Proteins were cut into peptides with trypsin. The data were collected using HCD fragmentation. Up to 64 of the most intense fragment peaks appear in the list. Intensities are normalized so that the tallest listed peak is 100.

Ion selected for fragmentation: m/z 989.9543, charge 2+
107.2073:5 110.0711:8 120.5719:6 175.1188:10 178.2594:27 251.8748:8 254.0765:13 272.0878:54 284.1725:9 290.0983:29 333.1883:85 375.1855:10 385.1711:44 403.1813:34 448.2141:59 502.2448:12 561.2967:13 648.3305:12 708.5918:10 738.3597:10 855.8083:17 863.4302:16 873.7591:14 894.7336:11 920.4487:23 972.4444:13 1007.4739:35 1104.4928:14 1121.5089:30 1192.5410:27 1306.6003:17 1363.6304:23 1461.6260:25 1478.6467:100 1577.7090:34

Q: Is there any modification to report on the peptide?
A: Yes, the peptide bears deamidation on N18.

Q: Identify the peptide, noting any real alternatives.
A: DSSLVNGNANSGGGTSIN[+0.9840]GTR - almost certain

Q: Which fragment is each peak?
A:
175.1188	y1
333.1883	y3
448.2141	y4
561.2967	y5
648.3305	y6
863.4302	y9
920.4487	y10
1007.4739	y11
1121.5089	y12
1192.5410	y13
1306.6003	y14
1363.6304	y15
290.0983	b3
403.1813	b4
502.2448	b5
972.4444	b10
1104.4928	y12-NH3
272.0878	b3-H2O
385.1711	b4-H2O
375.1855	a4

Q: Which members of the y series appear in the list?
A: y1, y3, y4, y5, y6, y9, y10, y11, y12, y13, y14 and y15.

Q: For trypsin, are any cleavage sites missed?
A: None were missed.

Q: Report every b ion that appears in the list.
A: b3, b4, b5 and b10.